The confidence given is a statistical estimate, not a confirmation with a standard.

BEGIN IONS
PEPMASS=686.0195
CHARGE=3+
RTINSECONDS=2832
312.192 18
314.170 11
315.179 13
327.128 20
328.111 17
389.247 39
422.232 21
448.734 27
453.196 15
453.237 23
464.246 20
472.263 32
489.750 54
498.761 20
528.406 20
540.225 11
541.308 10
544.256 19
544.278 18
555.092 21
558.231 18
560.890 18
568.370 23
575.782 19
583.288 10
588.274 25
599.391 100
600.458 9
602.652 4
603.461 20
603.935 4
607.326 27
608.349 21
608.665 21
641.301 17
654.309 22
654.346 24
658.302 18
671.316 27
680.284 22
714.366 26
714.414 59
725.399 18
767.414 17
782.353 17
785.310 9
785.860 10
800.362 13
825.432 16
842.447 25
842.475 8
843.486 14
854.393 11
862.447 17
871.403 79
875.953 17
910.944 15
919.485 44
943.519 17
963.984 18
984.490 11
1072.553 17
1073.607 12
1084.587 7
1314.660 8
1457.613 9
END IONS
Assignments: int. PLT (312.192) | int. LEA (314.170) | y3 (389.247) | y8^2+ (472.263) | b6-H2O (540.225) | b6 (558.231) | y5 (599.391) | b7 (671.316) | y6 (714.414) | b8-H2O (782.353) | b8 (800.362) | y7-NH3 (825.432) | y7 (842.475) | y16-NH3^2+ (862.447) | b9 (871.403) | y17^2+ (919.485) | y8 (943.519) | b10 (984.490) | y9 (1072.553)
Peptide candidates: {"SMPQGGLEALETQDPLTIR": 0.99}
Elemental formula: C87H146N24O31S
Theoretical neutral mass: 2055.0307 Da
Precursor mass error: +2.9 ppm
Share of listed intensity explained: 40%
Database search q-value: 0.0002
Source protein: Aspartate--tRNA(Asp/Asn) ligase (aspS, Q9A734)
Location: 472-490
Measured neutral mass: 2055.037 Da
Termini: one end was not made by the enzyme
Order taken from the database: S1-M2, P3-G6, P15-L16, T17-R19

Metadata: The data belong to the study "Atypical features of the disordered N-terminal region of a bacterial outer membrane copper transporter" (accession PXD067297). Material from Caulobacter vibrioides NA1000 was analysed. Experimental condition: strain: NA1000; medium: PYE. Cleaved with trypsin. Spectra from timsTOF Pro.